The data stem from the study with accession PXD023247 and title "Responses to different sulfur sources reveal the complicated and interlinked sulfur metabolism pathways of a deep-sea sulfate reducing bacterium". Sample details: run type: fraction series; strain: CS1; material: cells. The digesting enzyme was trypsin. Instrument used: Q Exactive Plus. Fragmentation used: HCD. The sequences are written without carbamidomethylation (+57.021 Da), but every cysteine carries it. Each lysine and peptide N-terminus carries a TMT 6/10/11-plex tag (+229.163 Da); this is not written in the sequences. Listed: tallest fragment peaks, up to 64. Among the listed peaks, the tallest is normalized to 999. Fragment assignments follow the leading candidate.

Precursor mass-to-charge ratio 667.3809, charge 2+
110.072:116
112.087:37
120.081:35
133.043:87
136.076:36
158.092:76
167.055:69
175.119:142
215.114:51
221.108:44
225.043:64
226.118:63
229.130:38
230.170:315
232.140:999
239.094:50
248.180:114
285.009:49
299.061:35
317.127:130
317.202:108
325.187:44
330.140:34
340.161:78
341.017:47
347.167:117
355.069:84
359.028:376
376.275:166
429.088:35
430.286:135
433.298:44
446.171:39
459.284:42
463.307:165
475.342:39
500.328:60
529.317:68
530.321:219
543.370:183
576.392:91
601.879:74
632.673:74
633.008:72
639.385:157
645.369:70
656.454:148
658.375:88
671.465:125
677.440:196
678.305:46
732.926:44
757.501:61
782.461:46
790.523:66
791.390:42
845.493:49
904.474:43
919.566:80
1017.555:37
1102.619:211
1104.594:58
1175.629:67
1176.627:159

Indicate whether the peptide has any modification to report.
The answer is no.

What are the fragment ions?
175.119: y1 +R
232.140: y2 +G
347.167: y3 +D
678.305: y6 +TTE
791.390: y7 +I
904.474: y8 +L
1017.555: y9 +L
317.202: b1 +S
430.286: b2 +L
543.370: b3 +L
656.454: b4 +I
757.501: b5 +T
1102.619: b8 +TED
158.092: y1-NH3
215.114: y2-NH3
330.140: y3-NH3
658.375: precursor-H2O^2
112.087: imm. R-NH3
230.170: intact tag

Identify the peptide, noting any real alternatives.
SLLITTEDGR (99%)

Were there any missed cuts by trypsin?
Count: 0.

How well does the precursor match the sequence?
Error in ppm: +1.5 (calculated m/z 667.3799).

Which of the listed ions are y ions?
y1, y2, y3, y6, y7, y8 and y9.

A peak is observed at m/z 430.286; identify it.
The signal at m/z 430.286 corresponds to b2, namely the first 2 residues (SL), charge 1+.